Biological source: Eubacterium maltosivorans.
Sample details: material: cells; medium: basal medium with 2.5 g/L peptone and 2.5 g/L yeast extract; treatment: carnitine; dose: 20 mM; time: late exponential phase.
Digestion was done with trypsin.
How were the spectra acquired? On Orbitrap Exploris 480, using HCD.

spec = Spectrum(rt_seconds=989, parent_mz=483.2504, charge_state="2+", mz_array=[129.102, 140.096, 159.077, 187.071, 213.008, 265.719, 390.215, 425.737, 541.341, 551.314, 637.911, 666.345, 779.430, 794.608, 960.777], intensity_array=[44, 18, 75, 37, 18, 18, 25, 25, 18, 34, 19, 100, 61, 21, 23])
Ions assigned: 551.314 y4+ | 666.345 y5+ +D | 779.430 y6+ +L | 390.215 y6++ | 425.737 y7++ +A | 187.071 b2+ +DA | 129.102 y1-H2O+ | 159.077 a2+
Ranking:
1. DALDEFKK	very strong
Modified residues: none
Calculated monoisotopic mass: 964.4866 Da
Precursor error: -0.3 ppm
Protein's organism: Eubacterium maltosivorans
Precursor neutral mass: 964.486 Da
Order taken from the database: E5-K8